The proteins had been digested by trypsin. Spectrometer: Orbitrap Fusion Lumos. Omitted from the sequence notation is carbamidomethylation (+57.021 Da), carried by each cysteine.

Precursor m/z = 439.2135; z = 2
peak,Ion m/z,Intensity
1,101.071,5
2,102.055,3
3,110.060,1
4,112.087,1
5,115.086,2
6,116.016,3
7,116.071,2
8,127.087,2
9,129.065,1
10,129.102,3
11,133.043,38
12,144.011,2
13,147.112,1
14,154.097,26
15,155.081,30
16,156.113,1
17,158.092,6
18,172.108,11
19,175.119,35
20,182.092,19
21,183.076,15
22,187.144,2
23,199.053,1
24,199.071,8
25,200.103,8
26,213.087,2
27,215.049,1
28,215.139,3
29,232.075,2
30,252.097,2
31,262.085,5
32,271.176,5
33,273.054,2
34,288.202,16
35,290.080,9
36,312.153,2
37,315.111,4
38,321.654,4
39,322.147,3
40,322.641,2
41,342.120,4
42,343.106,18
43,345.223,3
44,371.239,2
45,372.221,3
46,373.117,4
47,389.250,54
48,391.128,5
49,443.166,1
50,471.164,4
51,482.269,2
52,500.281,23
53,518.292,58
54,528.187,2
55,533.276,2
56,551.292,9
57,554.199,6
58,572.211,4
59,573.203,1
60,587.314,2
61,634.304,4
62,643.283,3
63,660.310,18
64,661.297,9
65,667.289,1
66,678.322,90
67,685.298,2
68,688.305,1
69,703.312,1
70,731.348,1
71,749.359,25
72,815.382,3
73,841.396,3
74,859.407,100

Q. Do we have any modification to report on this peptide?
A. No reportable modification.

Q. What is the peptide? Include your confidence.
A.
  QACETLR | high, 99%

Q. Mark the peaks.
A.
y1 +R 175.12
y2 +L 288.20
y3 +T 389.25
y4 +E 518.29
y5 +C 678.32
y6 +A 749.36
b2 +QA 200.10
b6 703.31
y1-NH3 158.09
y2-NH3 271.18
y3-H2O 371.24
y3-NH3 372.22
y4-H2O 500.28
y5-H2O 660.31
y5-NH3 661.30
y6-H2O 731.35
b2-H2O 182.09
b2-NH3 183.08
b3-H2O 342.12
b3-NH3 343.11
b4-H2O 471.16
b5-H2O 572.21
b6-H2O 685.30
a1 101.07
a2 172.11
int(TL-CO) 187.14
int(TL) 215.14
int(AC) 232.08
int(CE-CO) 262.09
int(CE) 290.08
int(CET-H2O) 373.12
int(CET) 391.13
imm(E) 102.06
imm(R-NH3) 112.09
imm(C(cam)) 133.04

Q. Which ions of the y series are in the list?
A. y1, y2, y3, y4, y5 and y6.

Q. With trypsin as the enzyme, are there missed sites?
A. No site was missed.

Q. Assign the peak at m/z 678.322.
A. The annotation at m/z 678.322 is y5, which stands for the last 5 residues (CETLR), charge 1+.

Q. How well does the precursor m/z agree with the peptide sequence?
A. The error is +0.1 ppm relative to the theoretical m/z of 439.2135.